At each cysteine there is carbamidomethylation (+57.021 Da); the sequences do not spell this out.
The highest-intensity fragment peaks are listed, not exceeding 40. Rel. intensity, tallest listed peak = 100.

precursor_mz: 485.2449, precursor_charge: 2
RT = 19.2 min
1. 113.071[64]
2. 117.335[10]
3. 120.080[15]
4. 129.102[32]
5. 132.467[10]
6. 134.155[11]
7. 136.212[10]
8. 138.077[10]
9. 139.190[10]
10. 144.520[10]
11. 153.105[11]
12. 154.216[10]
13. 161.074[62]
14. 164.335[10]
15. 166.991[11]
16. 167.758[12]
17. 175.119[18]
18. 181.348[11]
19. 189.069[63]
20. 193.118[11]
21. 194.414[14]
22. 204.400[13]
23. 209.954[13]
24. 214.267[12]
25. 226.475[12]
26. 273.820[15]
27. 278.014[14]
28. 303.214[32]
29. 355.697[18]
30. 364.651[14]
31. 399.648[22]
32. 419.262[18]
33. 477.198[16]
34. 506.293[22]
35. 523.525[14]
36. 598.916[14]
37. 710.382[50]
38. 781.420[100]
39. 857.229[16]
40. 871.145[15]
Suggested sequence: GMAGFSSGKK [0.90]
Chemical formula: C41H68N12O13S
Calculated monoisotopic mass: 968.4750 Da
Precursor mass error: +0.3 ppm
Matched intensity: 45%
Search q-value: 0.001
Protein match: Cyclohex-1-ene-1-carbonyl-CoA dehydrogenase (Fjoh_1932, A5FIK9)
Position in protein: 189-198
Taxon: Flavobacterium johnsoniae
Measured neutral mass: 968.475 Da
Explained peaks:
Imm-F 120.080
y1-H2O+ 129.102
a2+ 161.074
b2+ 189.069
y7++ 355.697
y4+ 419.262
y5+ 506.293
y7+ 710.382
y8+ 781.420

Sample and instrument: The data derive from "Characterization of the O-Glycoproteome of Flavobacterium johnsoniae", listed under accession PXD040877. Species sampled: Flavobacterium johnsoniae UW101. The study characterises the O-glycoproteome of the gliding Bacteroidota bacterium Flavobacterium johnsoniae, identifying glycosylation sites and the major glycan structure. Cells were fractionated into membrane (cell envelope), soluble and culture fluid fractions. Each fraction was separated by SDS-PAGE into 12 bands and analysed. Recorded for this sample: strain: UW101; extract: SDS-PAGE gel bands, trypsin digest. Digestion protease: trypsin. Instrument: Orbitrap Fusion Lumos.